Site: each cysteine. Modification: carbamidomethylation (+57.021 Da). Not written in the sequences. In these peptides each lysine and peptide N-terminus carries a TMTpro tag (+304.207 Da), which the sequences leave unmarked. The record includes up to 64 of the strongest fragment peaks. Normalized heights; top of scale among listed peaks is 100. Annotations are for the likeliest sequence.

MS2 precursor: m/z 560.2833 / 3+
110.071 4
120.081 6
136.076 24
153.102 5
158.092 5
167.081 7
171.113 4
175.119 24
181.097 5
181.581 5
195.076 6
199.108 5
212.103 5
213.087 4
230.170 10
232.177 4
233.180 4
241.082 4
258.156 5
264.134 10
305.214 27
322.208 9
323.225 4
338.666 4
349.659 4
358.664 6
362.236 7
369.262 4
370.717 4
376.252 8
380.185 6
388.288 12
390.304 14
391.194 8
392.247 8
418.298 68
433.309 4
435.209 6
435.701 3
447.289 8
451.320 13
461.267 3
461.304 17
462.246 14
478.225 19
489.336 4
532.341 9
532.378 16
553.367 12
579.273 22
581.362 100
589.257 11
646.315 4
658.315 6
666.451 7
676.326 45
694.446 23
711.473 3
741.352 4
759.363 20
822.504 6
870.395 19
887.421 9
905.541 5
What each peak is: y1 +R at 175.12 | y3 +SE at 391.19 | y4 +S at 478.23 | y5 +T at 579.27 | y6 +P at 676.33 | y6 2+ at 338.67 | b1 +L at 418.30 | b2 +Y at 581.36 | b3 +L at 694.45 | b4 +Q at 822.50 | y1-NH3 at 158.09 | y6-H2O at 658.32 | y7-H3PO4 at 759.36 | y7-H3PO4 2+ at 380.19 | y8-H3PO4 at 887.42 | b5-H3PO4 at 905.54 | a1 at 390.30 | a2 at 553.37 | a3 at 666.45 | int PT-CO at 171.11 | int PT-H2O at 181.10 | int PT at 199.11 | immonium Y at 136.08 | whole tag at 305.21
Potential peptides:
#1 LYLQT(+79.97)PTSSER [99%]
Mods: phosphorylation on T5
Chemical formula: C64[13C]7H117N16[15N]2O26P
Theoretical neutral mass: 1677.8300 Da
Precursor mass error: -1.1 ppm
Cleavages seen: 9 of 10
Protein: Ankyrin-2 (ANK2, Q01484)
Stretches of unproven order: S9-E10

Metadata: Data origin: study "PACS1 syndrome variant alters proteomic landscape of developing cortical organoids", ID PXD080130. Material from Homo sapiens was analysed. Sample details: material: cortical organoids. The digesting enzyme was trypsin. How were the spectra acquired? On Orbitrap Fusion Lumos, using HCD.